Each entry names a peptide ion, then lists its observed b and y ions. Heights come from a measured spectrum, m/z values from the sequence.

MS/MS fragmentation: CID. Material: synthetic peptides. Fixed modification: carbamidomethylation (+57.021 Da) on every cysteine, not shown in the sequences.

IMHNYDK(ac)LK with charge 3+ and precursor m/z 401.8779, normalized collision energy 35
545.33=100 "y4"
480.25=21 "y7++"
387.67=16 "b6++"
430.30=14 "y3"
382.19=7 "b3"
260.20=6 "y2"
354.70=4 "y5++"
147.11=3 "y1"
330.15=3 "b5++"
472.72=3 "b7++"
529.26=3 "b8++"
822.44=3 "y6"
248.62=2 "b4++"
411.72=2 "y6++"
496.23=2 "b4"
708.39=2 "y5"
659.30=1 "b5"
944.43=1 "b7"

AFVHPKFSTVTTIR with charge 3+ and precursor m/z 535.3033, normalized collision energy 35
526.81=100 "y9++"
490.30=72 "y4"
575.33=56 "y10++"
693.40=56 "y12++"
643.86=51 "y11++"
462.76=36 "y8++"
508.27=28 "b9++"
455.24=26 "b4"
589.37=23 "y5"
389.25=22 "y3"
219.11=18 "b2"
557.81=15 "b10++"
680.39=13 "b6"
608.33=12 "b11++"
175.12=10 "y1"
414.23=10 "b7++"
457.75=10 "b8++"
827.46=10 "b7"
690.41=9 "y6"
715.40=9 "b13++"
924.51=9 "y8"
276.65=8 "b5++"
777.45=8 "y7"
318.18=6 "b3"
552.29=6 "b5"
658.85=6 "b12++"
245.65=4 "y4++"
288.20=4 "y2"
340.70=4 "b6++"
345.71=4 "y6++"
766.93=4 "y13++"
914.49=4 "b8"
1149.66=4 "y10"
228.12=3 "b4++"
295.19=3 "y5++"
1052.61=1 "y9"

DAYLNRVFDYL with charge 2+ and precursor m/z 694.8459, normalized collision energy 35
629.30=100 "b10++"
832.43=49 "b7"
979.50=47 "b8"
1094.53=39 "b9"
557.26=27 "y4"
295.17=16 "y2"
601.81=16 "y9++"
733.36=16 "b6"
926.47=16 "y7"
637.33=14 "y10++"
547.77=13 "b9++"
1039.56=11 "y8"
656.33=10 "y5"
410.19=9 "y3"
350.13=7 "b3"
1257.59=7 "b10"
463.22=5 "b4"
812.43=4 "y6"
490.25=3 "b8++"
577.26=3 "b5"
463.74=2 "y7++"
520.28=1 "y8++"
1202.62=1 "y9"

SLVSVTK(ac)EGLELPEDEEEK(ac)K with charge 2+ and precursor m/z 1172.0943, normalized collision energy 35
1045.47=100 "y8"
1158.55=34 "y9"
1457.70=20 "y12"
1298.72=19 "b12"
1287.60=18 "y10"
1586.74=9 "y13"
1185.64=6 "b11"
886.49=5 "b8"
1022.50=5 "y17++"
1056.59=5 "b10"
819.37=4 "y6"
1400.68=4 "y11"
1857.90=4 "y15"
704.35=3 "y5"
1756.85=3 "y14"
575.30=2 "y4"
757.45=2 "b7"
820.42=2 "b15++"
929.45=2 "y15++"
943.51=2 "b9"
1013.99=2 "b18++"
1128.58=2 "y19++"
587.34=1 "b6"
948.42=1 "y7"
949.47=1 "b17++"
978.99=1 "y16++"
1072.04=1 "y18++"
1768.89=1 "b16"

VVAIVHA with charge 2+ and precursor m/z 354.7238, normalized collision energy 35
510.30=100 "y5"
199.14=38 "b2"
270.18=5 "b3"
326.18=5 "y3"
439.27=5 "y4"
609.37=3 "y6"
310.20=2 "b6++"
383.27=2 "b4"

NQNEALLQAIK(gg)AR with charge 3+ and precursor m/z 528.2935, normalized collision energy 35
670.32=100 "b6"
672.42=54 "y5"
488.29=47 "y3"
601.38=42 "y4"
457.28=25 "y7++"
800.47=19 "y6"
246.16=16 "y2"
243.11=14 "b2"
400.74=13 "y6++"
783.40=12 "b7"
301.19=11 "y4++"
336.71=11 "y5++"
513.82=11 "y8++"
734.92=11 "y12++"
549.34=10 "y9++"
613.86=10 "y10++"
669.36=7 "b11++"
982.50=7 "b9"
175.12=6 "y1"
557.23=6 "b5"
1095.58=5 "b10"
244.65=4 "y3++"
486.19=3 "b4"
911.46=3 "b8"
357.15=2 "b3"
913.56=2 "y7"

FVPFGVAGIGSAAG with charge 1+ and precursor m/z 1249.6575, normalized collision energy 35
1003.52=100 "y12"
1174.63=59 "b13"
1103.59=44 "b12"
888.50=32 "b9"
1032.55=11 "b11"
945.52=10 "b10"
718.39=7 "b7"
775.41=6 "b8"
603.31=5 "y8"
532.27=2 "y7"
647.36=2 "b6"
759.40=2 "y10"
1102.59=2 "y13"

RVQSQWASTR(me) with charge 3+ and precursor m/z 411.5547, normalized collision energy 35
377.21=100 "y3"
428.72=99 "b7++"
448.25=86 "y4"
393.21=79 "b6++"
634.33=64 "y5"
317.67=62 "y5++"
599.33=61 "b5"
384.24=45 "b3"
300.17=34 "b5++"
290.18=12 "y2"
224.63=11 "y4++"
472.24=11 "b8++"
785.41=10 "b6"
471.27=8 "b4"
236.14=6 "b4++"
189.13=5 "y1"
425.21=5 "y7++"
381.70=4 "y6++"
128.59=2 "b2++"
256.18=2 "b2"
489.24=1 "y8++"

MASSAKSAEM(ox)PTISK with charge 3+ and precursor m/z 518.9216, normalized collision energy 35
676.84=100 "y13++"
712.36=40 "y14++"
633.32=12 "y12++"
203.08=9 "b2"
545.33=7 "y5"
589.81=7 "y11++"
704.83=5 "b14++"
505.72=3 "b10++"
554.29=3 "y10++"
692.36=3 "y6"
290.12=2 "b3"
490.24=2 "y9++"
661.31=2 "b13++"
346.69=1 "y6++"
411.21=1 "y7++"
432.20=1 "b9++"
448.19=1 "b5"

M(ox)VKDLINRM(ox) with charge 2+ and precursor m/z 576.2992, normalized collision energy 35
777.39=100 "y6"
453.25=67 "y7++"
662.37=58 "y5"
549.28=50 "y4"
436.20=42 "y3"
493.78=42 "b8++"
905.49=42 "y7"
490.23=33 "b4"
502.78=25 "y8++"
247.11=17 "b2"
716.40=17 "b6"
986.55=17 "b8"
603.32=8 "b5"

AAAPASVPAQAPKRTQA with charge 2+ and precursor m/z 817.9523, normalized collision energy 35
1067.60=100 "y10"
711.40=79 "y14++"
746.92=22 "y15++"
700.41=21 "y6"
771.45=11 "y7"
534.30=10 "y10++"
773.43=10 "b16++"
782.43=10 "y16++"
382.21=7 "b5"
311.17=6 "b4"
568.31=6 "b7"
627.35=6 "y12++"
1166.66=6 "y11"
583.84=5 "y11++"
662.87=4 "y13++"
935.49=4 "b11"
1253.70=4 "y12"
469.24=3 "b6"
475.26=3 "y4"
899.51=3 "y8"
709.40=2 "b15++"
736.40=2 "b9"
970.54=2 "y9"
1324.73=2 "y13"
1421.79=2 "y14"
485.78=1 "y9++"
658.88=1 "b14++"

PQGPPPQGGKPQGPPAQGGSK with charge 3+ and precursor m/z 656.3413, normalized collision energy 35
871.45=100 "y19++"
842.94=31 "y18++"
644.34=22 "y7"
794.42=20 "y17++"
512.26=11 "y11++"
745.89=9 "y16++"
226.12=8 "b2"
1023.52=8 "y11"
798.41=7 "y9"
633.33=6 "y14++"
926.47=6 "y10"
604.82=5 "y13++"
741.39=5 "y8"
759.38=5 "b8"
576.31=4 "y12++"
944.49=4 "b10"
476.25=3 "y5"
574.30=3 "b6"
585.31=3 "b12++"
702.36=3 "b7"
935.48=3 "y20++"
283.14=2 "b3"
380.19=2 "b4"
477.25=2 "b5"
697.36=2 "y15++"
810.42=2 "b17++"
867.44=2 "b19++"
371.20=1 "y8++"
472.75=1 "b10++"
521.28=1 "b11++"
662.34=1 "b14++"
816.40=1 "b9"